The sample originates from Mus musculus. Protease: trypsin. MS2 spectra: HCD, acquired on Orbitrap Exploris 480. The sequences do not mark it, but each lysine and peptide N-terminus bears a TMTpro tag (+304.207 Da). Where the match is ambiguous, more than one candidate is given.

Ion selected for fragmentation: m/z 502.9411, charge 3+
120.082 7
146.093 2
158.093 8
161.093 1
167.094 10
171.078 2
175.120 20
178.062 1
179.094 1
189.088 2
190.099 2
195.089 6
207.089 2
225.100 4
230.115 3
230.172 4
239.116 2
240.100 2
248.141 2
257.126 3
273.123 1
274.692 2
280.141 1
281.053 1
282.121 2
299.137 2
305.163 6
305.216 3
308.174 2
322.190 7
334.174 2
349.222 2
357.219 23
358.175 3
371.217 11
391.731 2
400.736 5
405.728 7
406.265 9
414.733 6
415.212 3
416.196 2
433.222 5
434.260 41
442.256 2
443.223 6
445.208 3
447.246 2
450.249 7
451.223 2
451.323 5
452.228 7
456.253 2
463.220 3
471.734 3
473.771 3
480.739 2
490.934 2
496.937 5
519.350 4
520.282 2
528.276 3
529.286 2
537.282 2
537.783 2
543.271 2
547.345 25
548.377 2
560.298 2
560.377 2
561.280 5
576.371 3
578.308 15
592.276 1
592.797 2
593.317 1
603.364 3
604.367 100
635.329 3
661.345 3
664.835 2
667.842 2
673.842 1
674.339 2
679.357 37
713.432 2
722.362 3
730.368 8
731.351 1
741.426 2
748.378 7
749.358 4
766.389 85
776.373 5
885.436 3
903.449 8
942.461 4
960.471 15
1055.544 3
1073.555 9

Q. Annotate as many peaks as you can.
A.
- b3, 604.367
- y6, 766.389
- b1, 434.260
- y5, 679.357
- b2, 547.345
- y1, 175.120
- y4, 578.308
- y8, 960.471
- b4^2+, 371.217
- int GH-CO, 167.094
- y9, 1073.555
- a1, 406.265
- y1-NH3, 158.093
- y7, 903.449
- immonium F, 120.082
- y3, 450.249
- y6-H2O, 748.378
- b5-H2O^2+, 405.728
- y2, 322.190
- y7^2+, 452.228
- b5^2+, 414.733
- y2-NH3, 305.163
- int GH, 195.089
- y7-H2O^2+, 443.223
- y3-NH3, 433.222
- y4-NH3, 561.280
- p-H2O^3+, 496.937
- y8-H2O, 942.461
- y6-NH3, 749.358
- int HS, 225.100
- a2, 519.350
- y7-H2O, 885.436
- y9-H2O, 1055.544
- whole tag, 305.216
- int TQ, 230.115
- a3, 576.371
- int QQ, 257.126
- int TQQ, 358.175
- y9-H2O^2+, 528.276
- int STQQ, 445.208
- y8-H2O^2+, 471.734
- y5-H2O, 661.345
- a4, 713.432
- y9^2+ 13C, 537.783
- y4-H2O, 560.298
- int ST-H2O, 171.078
- int LGH, 308.174
- b7-H2O^2+, 520.282
- y9^2+, 537.282
- b6-H2O^2+, 456.253
- b7^2+, 529.286
- int GHS, 282.121
- int HS-H2O, 207.089
- b4, 741.426
- int ST, 189.088
- y8^2+, 480.739
- int ST-CO, 161.093
- b8^2+, 593.317

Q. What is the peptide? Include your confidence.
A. ELGHSTQQFR (near certain)